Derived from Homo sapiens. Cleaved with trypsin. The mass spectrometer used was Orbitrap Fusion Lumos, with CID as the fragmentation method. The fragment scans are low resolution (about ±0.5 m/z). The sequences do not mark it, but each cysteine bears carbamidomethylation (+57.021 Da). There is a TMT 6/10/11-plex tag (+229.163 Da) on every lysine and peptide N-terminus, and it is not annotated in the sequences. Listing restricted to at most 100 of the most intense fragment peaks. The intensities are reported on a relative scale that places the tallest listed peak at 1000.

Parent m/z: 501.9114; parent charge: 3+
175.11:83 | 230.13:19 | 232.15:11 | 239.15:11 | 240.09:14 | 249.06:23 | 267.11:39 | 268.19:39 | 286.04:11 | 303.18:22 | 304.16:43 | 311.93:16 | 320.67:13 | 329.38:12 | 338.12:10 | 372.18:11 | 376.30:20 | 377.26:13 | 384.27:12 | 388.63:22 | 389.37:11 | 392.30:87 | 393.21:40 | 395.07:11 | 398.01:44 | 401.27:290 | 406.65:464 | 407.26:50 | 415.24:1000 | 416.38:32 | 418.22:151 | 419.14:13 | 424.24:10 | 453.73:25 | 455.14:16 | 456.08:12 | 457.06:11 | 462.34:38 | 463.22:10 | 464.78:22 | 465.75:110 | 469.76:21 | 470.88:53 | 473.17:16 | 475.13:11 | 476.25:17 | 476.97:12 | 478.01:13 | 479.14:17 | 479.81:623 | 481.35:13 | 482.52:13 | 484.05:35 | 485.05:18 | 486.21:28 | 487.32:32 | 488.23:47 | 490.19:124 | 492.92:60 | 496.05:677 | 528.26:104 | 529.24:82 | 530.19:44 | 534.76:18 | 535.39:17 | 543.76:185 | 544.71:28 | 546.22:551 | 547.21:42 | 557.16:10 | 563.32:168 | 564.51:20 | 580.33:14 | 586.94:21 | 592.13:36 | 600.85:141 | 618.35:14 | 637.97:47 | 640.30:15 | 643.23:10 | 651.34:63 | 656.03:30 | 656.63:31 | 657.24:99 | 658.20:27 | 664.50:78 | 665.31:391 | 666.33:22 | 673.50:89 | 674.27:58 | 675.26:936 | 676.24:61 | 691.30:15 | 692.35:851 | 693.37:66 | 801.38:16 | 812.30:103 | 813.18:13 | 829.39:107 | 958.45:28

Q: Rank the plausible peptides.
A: WFEHEQNER, 99%

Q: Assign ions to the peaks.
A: 415.24 (b4^2), 675.26 (y5), 692.35 (b3), 496.05 (p-18^3), 479.81 (b5^2), 546.22 (y4), 406.65 (y6^2), 665.31 (b8^2), 543.76 (b6^2), 563.32 (b2), 418.22 (y3), 600.85 (b7^2), 829.39 (b4), 528.26 (y4-18), 812.30 (y6), 657.24 (y5-18 or b8-17^2), 175.11 (y1), 693.37 (b3 isotope), 676.24 (y5 isotope), 304.16 (y2), 547.21 (y4 isotope), 958.45 (b5), 564.51 (b2 isotope), 813.18 (y6 isotope), 419.14 (y3 isotope)